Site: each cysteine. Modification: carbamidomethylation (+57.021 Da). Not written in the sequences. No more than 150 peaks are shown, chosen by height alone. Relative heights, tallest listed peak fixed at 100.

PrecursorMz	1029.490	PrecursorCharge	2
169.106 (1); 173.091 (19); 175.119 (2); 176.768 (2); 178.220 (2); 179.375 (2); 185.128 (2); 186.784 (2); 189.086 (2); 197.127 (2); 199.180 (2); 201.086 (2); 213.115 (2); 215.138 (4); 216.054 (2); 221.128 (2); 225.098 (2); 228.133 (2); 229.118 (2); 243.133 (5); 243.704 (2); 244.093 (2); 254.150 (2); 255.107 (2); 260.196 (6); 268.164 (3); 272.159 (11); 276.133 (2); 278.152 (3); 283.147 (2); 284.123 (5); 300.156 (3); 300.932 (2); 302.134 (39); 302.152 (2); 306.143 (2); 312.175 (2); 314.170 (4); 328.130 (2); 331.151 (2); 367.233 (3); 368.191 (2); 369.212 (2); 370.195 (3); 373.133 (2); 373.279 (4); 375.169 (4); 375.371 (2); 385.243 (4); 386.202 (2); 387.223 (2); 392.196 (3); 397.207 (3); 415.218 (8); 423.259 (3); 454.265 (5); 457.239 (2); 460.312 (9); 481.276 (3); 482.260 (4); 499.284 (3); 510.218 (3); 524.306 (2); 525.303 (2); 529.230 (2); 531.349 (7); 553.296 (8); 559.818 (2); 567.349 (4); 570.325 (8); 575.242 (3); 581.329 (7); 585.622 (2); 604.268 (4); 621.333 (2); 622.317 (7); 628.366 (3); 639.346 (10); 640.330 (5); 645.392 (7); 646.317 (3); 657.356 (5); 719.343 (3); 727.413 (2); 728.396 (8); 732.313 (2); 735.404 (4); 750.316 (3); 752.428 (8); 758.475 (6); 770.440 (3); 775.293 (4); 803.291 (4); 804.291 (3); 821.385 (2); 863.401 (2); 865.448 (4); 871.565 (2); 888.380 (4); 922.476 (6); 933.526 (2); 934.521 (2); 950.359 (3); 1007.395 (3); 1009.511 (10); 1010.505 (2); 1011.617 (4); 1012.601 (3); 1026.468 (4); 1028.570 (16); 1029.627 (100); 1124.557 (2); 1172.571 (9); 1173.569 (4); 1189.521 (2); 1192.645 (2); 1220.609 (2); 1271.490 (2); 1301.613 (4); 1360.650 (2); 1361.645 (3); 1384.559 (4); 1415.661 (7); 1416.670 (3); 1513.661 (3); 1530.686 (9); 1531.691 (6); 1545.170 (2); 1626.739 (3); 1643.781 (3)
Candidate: TAELLDNEYSGHFGTYIK (99%)
Modified residues: none
Calculated monoisotopic mass: 2056.9742 Da
Intensity explained: 29%
From protein: DinB-like domain-containing protein (Fjoh_2807, A5FG32)
Protein positions: 3-20
Taxon: Flavobacterium johnsoniae
Precursor neutral mass: 2056.965 Da
Fragment matches: b2 = 173.091, y2 = 260.196, b3-H2O = 284.123, b3 = 302.134, int. FGT = 306.143, int. AEL = 314.170, a4 = 387.223, b4-H2O = 397.207, b4 = 415.218, y3 = 423.259, y4 = 524.306, y5 = 581.329, y6 = 728.396, y7 = 865.448, y8 = 922.476, y9 = 1009.511, y10 = 1172.571, y10 iso1 = 1173.569, y11 = 1301.613, y12 = 1415.661, y12 iso1 = 1416.670, y13-NH3 = 1513.661, y13 = 1530.686, y13 iso1 = 1531.691, y14-NH3 = 1626.739, y14 = 1643.781

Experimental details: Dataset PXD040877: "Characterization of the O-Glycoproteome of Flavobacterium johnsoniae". Material from Flavobacterium johnsoniae UW101 was analysed. The sample: strain: UW101; material: soluble fraction; extract: SDS-PAGE gel bands, trypsin digest. Digestion: trypsin. Instrument: Orbitrap Fusion Lumos.